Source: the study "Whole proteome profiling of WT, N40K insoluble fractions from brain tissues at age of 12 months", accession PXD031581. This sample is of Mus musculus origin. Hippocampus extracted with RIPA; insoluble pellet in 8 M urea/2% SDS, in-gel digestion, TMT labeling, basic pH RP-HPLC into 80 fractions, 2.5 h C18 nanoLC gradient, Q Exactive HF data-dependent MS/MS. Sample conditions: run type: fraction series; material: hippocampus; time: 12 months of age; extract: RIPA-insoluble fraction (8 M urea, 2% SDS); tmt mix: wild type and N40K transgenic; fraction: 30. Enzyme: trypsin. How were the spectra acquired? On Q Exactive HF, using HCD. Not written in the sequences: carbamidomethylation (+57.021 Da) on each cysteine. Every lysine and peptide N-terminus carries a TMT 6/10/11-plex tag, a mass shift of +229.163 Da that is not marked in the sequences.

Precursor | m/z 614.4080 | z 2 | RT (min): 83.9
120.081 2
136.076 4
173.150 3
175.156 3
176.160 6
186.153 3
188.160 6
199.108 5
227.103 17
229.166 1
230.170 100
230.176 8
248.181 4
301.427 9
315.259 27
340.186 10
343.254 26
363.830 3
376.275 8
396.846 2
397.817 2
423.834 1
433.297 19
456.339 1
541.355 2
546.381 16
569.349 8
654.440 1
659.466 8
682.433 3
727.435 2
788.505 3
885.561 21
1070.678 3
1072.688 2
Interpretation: LPEILGK
How sure: secure, 99%
Mods: only the fixed ones
Elemental formula: C52[13C]8H104N10[15N]2O14
Error: +0.8 ppm
Share of listed intensity explained: 81%
Cleavages seen: 6 of 6
Stretches of unproven order: none
Assigned peaks:
199.11 int(PE-CO)
227.10 int(PE)
230.17 tag ion
315.26 a1
340.19 int(PEI)
343.25 b1
376.28 y1
433.30 y2
541.36 a3
546.38 y3
569.35 b3
654.44 a4
659.47 y4
682.43 b4
788.51 y5
885.56 y6